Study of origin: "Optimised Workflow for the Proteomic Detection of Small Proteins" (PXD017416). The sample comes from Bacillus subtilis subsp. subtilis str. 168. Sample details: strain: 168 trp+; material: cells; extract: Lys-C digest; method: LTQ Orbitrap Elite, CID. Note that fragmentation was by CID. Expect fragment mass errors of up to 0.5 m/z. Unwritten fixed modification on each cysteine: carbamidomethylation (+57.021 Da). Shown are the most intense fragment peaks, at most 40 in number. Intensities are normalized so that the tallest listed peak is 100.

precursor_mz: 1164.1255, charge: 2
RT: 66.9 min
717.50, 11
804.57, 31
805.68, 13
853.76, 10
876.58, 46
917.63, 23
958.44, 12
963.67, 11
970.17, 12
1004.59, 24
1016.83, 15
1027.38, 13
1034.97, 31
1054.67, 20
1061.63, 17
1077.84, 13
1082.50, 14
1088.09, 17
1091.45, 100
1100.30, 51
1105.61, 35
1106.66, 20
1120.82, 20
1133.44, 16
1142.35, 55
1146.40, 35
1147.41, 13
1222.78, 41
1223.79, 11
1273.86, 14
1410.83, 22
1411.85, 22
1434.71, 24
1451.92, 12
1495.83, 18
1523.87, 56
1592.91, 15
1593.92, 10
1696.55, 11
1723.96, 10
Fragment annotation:
717.50 y6+
804.57 y7+ +S
917.63 y8+ +L
1054.67 y9+ +H
1222.78 y11+ +PA
1451.92 y13+ +QT
876.58 b7+
1004.59 b8+ +Q
1105.61 b9+ +T
1273.86 b11+ +PA
1410.83 b12+ +H
1523.87 b13+ +L
1723.96 b15+ +SL
970.17 b17++ +SQ
1091.45 b19++ +EL
1592.91 b14-H2O+
805.68 y7+ iso1
1106.66 b9+ iso1
1223.79 y11+ iso1
1411.85 b12+ iso1
Putative peptide: TLYVQRDQTPAHLSLSQELK - almost certain, 99%
Modified residues: none
Elemental formula: C102H167N29O33
Precursor mass error: +3.6 ppm
Share of listed intensity explained: 57%
Bonds covered: 10 of 19